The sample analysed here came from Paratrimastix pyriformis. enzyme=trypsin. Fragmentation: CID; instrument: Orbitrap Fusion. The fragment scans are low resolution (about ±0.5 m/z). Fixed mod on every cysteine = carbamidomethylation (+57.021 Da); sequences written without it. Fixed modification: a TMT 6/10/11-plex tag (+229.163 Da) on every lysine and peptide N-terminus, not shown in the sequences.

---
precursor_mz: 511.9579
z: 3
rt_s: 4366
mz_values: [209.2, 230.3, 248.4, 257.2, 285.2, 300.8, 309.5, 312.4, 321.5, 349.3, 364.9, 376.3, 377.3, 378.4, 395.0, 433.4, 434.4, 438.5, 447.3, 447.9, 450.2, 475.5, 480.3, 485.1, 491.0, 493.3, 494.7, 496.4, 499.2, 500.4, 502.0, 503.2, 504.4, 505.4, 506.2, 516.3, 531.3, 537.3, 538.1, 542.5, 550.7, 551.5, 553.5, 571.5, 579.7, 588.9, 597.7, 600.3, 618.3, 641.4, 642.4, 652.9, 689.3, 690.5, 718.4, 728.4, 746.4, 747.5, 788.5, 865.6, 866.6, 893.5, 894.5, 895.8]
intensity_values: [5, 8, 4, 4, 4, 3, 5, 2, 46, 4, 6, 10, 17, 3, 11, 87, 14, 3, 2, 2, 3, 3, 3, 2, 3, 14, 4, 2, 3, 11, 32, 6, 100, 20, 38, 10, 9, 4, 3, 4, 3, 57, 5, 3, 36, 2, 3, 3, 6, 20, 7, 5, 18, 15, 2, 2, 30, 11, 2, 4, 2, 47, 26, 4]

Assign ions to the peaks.
- 376.3: y1 +K
- 433.4: y2 +G
- 504.4: y3 +A
- 641.4: y4 +H
- 321.5: y4^2+
- 788.5: y5 +F
- 395.0: y5^2+
- 377.3: b1 +F
- 531.3: b3 +PG
- 618.3: b4 +S
- 746.4: b5 +Q
- 893.5: b6 +F
- 447.3: b6^2+
- 516.3: b7^2+ +H
- 551.5: b8^2+ +A
- 493.3: y7-18^2+
- 600.3: b4-18
- 728.4: b5-18
- 349.3: a1
- 579.7: y9^2+ or b9^2+
- 506.2: parent-18^3+
- 378.4: b1 M+1
- 434.4: y2 M+1
- 505.4: y3 M+1
- 642.4: y4 M+1
- 747.5: b5 M+1
- 894.5: b6 M+1

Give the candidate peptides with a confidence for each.
FPGSQFHAGK (99%)

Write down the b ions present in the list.
b1, b3, b4, b5, b6, b7 and b8.

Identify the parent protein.
Glutamate dehydrogenase (PAPYR_6291, A0ABQ8UHX7), residues 298 to 307 (shared; other genes: 1).

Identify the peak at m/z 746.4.
Ion: b5. m/z: 746.4. Corresponds to the first 5 residues (FPGSQ), charge 1+.